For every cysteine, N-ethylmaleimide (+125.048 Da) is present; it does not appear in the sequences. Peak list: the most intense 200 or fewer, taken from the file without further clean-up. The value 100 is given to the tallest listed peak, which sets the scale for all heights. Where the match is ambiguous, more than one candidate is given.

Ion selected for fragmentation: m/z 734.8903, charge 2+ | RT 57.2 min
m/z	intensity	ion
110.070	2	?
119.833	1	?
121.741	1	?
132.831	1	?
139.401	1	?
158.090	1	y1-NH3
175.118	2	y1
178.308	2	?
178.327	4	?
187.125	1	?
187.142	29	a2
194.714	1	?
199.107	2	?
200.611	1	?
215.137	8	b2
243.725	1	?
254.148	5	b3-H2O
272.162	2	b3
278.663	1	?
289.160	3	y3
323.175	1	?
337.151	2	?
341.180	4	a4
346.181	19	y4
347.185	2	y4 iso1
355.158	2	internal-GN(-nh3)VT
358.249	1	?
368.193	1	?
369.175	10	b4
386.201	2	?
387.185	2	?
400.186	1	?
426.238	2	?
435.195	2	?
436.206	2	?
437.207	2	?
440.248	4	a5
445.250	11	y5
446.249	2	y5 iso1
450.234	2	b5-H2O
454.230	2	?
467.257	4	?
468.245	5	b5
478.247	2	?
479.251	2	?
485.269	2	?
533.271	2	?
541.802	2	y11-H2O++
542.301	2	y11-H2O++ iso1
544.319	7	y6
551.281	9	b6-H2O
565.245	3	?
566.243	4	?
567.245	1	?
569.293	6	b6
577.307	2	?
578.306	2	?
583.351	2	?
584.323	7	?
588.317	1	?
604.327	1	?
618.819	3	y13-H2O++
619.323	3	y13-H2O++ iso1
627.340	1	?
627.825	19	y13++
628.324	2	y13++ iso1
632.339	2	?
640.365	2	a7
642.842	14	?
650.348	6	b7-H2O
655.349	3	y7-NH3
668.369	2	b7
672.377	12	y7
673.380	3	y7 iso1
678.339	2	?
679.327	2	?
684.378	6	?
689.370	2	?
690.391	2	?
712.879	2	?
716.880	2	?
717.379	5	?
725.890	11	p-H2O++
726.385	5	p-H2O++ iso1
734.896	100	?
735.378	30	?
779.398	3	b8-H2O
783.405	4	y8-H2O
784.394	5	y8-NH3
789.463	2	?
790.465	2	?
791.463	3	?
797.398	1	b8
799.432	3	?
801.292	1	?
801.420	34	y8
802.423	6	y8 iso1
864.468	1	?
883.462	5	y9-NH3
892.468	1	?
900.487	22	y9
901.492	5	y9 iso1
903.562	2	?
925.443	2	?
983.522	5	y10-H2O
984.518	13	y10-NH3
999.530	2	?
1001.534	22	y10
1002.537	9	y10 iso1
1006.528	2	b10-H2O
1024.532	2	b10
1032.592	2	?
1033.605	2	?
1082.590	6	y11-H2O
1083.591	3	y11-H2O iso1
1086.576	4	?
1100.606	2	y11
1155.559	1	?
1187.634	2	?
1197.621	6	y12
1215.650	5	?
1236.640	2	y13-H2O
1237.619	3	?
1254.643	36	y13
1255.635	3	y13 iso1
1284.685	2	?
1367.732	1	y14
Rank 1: TLGN(-nh3)VTVEQVVGGGR 75%; something else 25%

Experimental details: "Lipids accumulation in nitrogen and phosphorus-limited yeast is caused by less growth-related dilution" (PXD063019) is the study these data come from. Species listed for the study: Yarrowia lipolytica and Rhodotorula toruloides. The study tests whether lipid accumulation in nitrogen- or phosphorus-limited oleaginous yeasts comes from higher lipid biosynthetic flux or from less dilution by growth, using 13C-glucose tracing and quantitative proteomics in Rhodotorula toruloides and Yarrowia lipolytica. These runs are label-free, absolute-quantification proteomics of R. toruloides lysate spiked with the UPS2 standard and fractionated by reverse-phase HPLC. Experimental condition: strain: IFO0880; material: cells; method: label-free data-dependent acquisition, Orbitrap Fusion Lumos. Protein cleavage by trypsin. Method used for fragmentation: HCD.